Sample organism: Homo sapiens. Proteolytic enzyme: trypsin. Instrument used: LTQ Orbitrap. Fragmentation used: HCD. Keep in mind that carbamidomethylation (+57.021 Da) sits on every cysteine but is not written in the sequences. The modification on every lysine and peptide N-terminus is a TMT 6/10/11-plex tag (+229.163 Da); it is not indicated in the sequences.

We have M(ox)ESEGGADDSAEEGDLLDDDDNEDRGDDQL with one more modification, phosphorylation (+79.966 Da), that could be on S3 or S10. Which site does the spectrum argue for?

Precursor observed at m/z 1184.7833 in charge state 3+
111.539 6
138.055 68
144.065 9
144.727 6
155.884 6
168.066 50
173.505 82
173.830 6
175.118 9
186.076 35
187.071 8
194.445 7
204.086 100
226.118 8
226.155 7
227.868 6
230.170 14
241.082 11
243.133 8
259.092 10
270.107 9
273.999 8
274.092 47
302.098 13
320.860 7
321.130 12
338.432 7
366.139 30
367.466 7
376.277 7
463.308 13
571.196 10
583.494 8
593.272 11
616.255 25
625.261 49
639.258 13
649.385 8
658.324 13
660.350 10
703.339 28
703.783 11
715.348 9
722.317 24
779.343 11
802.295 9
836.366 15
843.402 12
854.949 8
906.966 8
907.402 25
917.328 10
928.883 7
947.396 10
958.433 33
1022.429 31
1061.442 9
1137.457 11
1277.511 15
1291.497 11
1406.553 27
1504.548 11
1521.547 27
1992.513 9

b4 at 722.317, b7 at 907.402 and b8 at 1022.429 can be explained by S10 but not by S3. The modification is placed on S10, which gives M(ox)ESEGGADDS(ph)AEEGDLLDDDDNEDRGDDQL.

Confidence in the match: 0.99
Peak labels: 703.339 [y6]; 947.396 [y8]; 1061.442 [y9]; 1291.497 [y11]; 1406.553 [y12]; 703.783 [y12(2+)]; 1521.547 [y13]; 593.272 [b3]; 722.317 [b4]; 779.343 [b5]; 836.366 [b6]; 907.402 [b7]; 1022.429 [b8]; 1137.457 [b9]; 1504.548 [b12]; 243.133 [y2-NH3]; 658.324 [b4-CH4SO]; 715.348 [b5-CH4SO]; 843.402 [b7-CH4SO]; 958.433 [b8-CH4SO]; 1277.511 [b11-H3PO4]; 302.098 [internal ADD]; 230.170 [whole tag]